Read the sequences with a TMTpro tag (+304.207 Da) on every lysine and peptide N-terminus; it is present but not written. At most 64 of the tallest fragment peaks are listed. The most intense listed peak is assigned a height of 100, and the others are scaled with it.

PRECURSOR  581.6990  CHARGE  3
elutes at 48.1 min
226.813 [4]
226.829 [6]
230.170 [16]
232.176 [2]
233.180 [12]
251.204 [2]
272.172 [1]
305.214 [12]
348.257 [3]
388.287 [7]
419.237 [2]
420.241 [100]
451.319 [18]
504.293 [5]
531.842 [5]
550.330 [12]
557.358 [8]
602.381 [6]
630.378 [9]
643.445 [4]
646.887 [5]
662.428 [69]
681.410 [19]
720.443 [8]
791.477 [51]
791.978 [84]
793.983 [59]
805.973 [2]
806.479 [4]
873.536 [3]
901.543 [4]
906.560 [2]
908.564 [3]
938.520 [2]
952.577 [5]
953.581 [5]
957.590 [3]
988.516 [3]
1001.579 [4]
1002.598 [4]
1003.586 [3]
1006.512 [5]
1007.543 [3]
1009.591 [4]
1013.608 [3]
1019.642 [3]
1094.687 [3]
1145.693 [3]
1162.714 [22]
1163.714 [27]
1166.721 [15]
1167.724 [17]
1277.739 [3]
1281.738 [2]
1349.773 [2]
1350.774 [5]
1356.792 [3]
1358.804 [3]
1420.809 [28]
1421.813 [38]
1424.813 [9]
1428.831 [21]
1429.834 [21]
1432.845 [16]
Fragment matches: {"451.319": "y1", "681.410": "y3", "557.358": "y4^2+", "662.428": "y6^2+", "420.241": "b1", "630.378": "b3", "531.842": "b4^2+", "646.887": "b6^2+", "602.381": "a3", "643.445": "int(PIK)", "873.536": "int(PIKTE)", "305.214": "whole tag"}
Possible peptides:
  DPIKTEK: 95%
PTMs: only the fixed ones
Molecular formula: C60[13C]21H138N12[15N]6O22
Calculated mass: 1742.0760 Da
Precursor error: -0.5 ppm
Intensity explained: 31%
Bonds covered: 4 of 6
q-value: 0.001
Protein: DNA topoisomerase (ATP-hydrolyzing) (top6A, Q6MJB7)
Protein positions: 369-375
Organism: Bdellovibrio bacteriovorus
Measured neutral mass: 1742.075 Da

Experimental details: Biological source: Bdellovibrio bacteriovorus HD100. Sample conditions: strain: HD100 and K-12 MG1655; material: cell pellet; genotype: wild type; medium: Ca/HEPES buffer. The sample was digested using trypsin. Mass spectrometer: Orbitrap Fusion Lumos.